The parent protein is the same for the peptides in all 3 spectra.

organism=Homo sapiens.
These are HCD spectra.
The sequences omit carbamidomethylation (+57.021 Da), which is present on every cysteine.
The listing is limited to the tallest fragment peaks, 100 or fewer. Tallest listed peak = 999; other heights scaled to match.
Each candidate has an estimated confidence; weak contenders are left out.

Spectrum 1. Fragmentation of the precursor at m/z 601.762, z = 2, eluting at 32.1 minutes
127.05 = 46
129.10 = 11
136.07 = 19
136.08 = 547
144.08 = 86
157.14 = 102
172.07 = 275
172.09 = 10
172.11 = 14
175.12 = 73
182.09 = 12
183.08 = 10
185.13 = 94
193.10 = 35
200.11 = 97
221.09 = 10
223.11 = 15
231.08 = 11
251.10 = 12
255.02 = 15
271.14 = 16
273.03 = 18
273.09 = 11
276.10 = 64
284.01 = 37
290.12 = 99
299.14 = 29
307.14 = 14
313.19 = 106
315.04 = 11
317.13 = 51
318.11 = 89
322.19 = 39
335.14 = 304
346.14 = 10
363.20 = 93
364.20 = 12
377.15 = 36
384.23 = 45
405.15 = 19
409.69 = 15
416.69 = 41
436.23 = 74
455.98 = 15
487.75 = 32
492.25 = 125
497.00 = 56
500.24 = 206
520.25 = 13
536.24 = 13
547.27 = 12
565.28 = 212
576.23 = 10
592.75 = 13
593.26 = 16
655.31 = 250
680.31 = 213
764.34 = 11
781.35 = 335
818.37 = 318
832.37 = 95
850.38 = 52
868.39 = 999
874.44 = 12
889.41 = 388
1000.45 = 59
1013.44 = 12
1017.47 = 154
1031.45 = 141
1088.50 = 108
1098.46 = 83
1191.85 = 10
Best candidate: NGYSTDENFR (99%)
Annotated peaks: imm Y (136.08); a2 (144.08); b2 (172.07); y1 (175.12); int GY-CO (193.10); int GY (221.09); int YS-CO (223.11); int YS (251.10); a3 (307.14); b3-H2O (317.13); b3-NH3 (318.11); y2 (322.19); b3 (335.14); b4-NH3 (405.15); y3 (436.23); y4-H2O (547.27); y4 (565.28); p-H2O++ (592.75); p-H2O++ isotope (593.26); y5 (680.31); y6 (781.35); y7-H2O (850.38); y7 (868.39); y8-H2O (1013.44); y8 (1031.45)

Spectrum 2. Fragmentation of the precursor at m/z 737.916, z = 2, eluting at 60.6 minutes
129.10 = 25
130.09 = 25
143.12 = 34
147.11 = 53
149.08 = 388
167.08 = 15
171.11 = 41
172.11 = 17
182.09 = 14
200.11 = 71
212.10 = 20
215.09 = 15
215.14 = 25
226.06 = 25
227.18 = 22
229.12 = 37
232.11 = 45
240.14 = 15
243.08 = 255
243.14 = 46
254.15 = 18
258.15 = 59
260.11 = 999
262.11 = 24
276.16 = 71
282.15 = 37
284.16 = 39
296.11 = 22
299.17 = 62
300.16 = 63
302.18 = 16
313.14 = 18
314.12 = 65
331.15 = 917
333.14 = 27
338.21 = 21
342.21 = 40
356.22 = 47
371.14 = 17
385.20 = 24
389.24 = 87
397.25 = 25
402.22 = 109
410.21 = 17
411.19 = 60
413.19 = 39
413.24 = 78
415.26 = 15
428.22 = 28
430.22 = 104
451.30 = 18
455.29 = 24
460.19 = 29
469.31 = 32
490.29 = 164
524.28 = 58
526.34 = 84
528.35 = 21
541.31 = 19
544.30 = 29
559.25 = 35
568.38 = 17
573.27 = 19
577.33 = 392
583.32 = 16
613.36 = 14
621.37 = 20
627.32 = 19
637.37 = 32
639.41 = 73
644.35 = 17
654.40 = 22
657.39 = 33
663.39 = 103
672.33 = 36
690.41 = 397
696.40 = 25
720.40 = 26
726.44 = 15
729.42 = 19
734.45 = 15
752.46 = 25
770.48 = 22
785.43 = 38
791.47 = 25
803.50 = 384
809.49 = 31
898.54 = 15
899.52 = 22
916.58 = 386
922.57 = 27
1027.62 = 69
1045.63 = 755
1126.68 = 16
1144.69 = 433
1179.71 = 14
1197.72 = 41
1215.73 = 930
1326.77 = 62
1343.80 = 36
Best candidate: MQAVELLLSTLEK (99%)
Annotated peaks: y1-H2O (129.10); y1-NH3 (130.09); int AV-CO (143.12); y1 (147.11); int AV (171.11); int QA-CO (172.11); int QA (200.11); int TL (215.14); int LL (227.18); int VE (229.12); a2 (232.11); b2-NH3 (243.08); int EL (243.14); y2-H2O (258.15); b2 (260.11); y2 (276.16); int AVE-H2O (282.15); int LST-H2O (284.16); int QAV (299.17); int AVE (300.16); int LST (302.18); b3-H2O (313.14); b3-NH3 (314.12); b3 (331.15); int ELL-H2O (338.21); int VEL (342.21); int ELL (356.22); y3 (389.24); a4 (402.22); b4-NH3 (413.19); int AVEL (413.24); int LLST (415.26); int QAVE (428.22); b4 (430.22); int VELL (455.29); int ELLL (469.31); y4 (490.29); y5 (577.33); y12-H2O++ (663.39); y6 (690.41); b7 (785.43); y7 (803.50); y8 (916.58); y9-H2O (1027.62); y9 (1045.63); y10-H2O (1126.68); y10 (1144.69); y11-H2O (1197.72); y11 (1215.73); y12-NH3 (1326.77); y12 (1343.80)

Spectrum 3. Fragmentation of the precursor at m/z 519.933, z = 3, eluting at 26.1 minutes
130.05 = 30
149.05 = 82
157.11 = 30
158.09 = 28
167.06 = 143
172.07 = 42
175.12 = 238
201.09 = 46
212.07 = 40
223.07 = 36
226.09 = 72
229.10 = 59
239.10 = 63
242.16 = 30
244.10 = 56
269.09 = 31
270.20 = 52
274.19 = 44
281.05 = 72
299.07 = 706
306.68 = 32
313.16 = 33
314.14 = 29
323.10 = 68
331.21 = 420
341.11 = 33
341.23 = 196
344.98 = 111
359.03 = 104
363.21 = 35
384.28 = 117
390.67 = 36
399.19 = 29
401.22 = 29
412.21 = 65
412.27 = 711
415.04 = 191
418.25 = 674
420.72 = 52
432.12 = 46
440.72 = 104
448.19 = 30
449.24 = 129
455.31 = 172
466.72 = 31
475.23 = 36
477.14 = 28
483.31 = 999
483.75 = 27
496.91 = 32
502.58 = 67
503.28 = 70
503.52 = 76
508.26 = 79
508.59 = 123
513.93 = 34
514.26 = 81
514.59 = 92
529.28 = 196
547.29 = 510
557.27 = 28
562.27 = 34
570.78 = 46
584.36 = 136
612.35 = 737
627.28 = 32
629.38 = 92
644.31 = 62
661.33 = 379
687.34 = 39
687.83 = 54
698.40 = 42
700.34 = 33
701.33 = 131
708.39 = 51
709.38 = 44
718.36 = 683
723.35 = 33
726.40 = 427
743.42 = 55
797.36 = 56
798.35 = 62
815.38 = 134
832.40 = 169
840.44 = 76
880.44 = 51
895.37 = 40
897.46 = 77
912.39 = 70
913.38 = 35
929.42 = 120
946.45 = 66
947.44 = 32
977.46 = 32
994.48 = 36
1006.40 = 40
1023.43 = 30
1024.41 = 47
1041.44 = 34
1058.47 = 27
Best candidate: RIAAAENNGNESGVR (99%)
Annotated peaks: y1-H2O (157.11); y1-NH3 (158.09); int NG (172.07); y1 (175.12); int AE (201.09); int EN-H2O (226.09); int NN (229.10); b5++ (242.16); int EN (244.10); b2 (270.20); y2 (274.19); b6++ (306.68); y3 (331.21); b3 (341.23); a4 (384.28); y4-NH3 (401.22); b8-NH3++ (412.21); b4 (412.27); y4 (418.25); b8++ (420.72); b9-NH3++ (440.72); b9++ (449.24); a5 (455.31); b5 (483.31); p-H2O+++ (513.93); p-NH3+++ (514.26); p-NH3+++ isotope (514.59); y5-H2O (529.28); y5 (547.29); b11-NH3++ (562.27); b11++ (570.78); a6 (584.36); b6 (612.35); y6-NH3 (644.31); y6 (661.33); a7 (698.40); y7-H2O (700.34); y7-NH3 (701.33); b7-H2O (708.39); y7 (718.36); b7 (726.40); y8-NH3 (815.38); y8 (832.40); b8 (840.44); b9-NH3 (880.44); b9 (897.46); y9-NH3 (929.42); y9 (946.45); b10-NH3 (994.48); y10-NH3 (1058.47)

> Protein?
Interferon-induced helicase C domain-containing protein 1 (IFIH1, Q9BYX4).

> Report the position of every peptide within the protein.
NGYSTDENFR (3-12), MQAVELLLSTLEK (56-68), RIAAAENNGNESGVR (151-165).

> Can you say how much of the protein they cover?
38 of 1025 residues; coverage 4%.